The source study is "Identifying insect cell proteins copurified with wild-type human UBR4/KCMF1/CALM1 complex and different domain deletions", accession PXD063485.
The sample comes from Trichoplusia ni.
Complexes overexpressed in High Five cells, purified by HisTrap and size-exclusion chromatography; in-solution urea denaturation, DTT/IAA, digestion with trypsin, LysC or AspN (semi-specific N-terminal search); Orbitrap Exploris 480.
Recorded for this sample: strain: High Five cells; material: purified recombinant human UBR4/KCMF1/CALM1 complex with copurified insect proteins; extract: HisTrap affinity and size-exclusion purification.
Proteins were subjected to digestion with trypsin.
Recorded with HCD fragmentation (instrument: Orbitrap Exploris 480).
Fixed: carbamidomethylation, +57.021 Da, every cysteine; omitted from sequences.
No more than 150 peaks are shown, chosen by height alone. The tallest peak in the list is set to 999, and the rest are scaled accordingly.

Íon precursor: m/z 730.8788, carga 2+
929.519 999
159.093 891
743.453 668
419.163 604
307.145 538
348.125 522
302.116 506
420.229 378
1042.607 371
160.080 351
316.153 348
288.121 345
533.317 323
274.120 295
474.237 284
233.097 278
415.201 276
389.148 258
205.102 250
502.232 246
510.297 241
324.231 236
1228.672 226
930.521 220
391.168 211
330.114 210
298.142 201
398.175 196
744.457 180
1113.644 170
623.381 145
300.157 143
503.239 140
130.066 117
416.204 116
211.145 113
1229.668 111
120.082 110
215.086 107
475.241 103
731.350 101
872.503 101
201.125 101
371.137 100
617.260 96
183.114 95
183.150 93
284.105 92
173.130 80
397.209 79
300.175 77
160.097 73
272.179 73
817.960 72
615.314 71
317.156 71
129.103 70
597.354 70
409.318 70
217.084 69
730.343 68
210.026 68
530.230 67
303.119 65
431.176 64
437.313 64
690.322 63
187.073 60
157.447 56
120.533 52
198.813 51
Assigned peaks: 307.145 (y2 +CK), 420.229 (y3 +L), 533.317 (y4 +L), 743.453 (y6 +PI), 872.503 (y7 +E), 929.519 (y8 +G), 1042.607 (y9 +I), 1113.644 (y10 +A), 1228.672 (y11 +D), 233.097 (b2 +MT), 348.125 (b3 +D), 419.163 (b4 +A), 129.103 (y1-H2O), 215.086 (b2-H2O), 330.114 (b3-H2O), 205.102 (a2), 391.168 (a4), 183.150 (int(PI-CO)), 187.073 (int(DA)), 211.145 (int(PI)), 217.084 (int(TD)), 288.121 (int(TDA)), 300.157 (int(DAI)), 324.231 (int(PIL)), 397.209 (int(IGEP)), 437.313 (int(PILL)), 744.457 (y6 iso1), 930.521 (y8 iso1), 1229.668 (y11 iso1)
ID: MTDAIGEPILLCK
Match probability: 0.99
Calculated monoisotopic mass: 1459.7415 Da | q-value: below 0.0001 | From protein: Asparagine--tRNA ligase, cytoplasmic (LOC113503013, A0A7E5WIQ6) | Observed mass: 1459.743 Da | Stretches of unproven order: M1-T2, P8-I9, C12-K13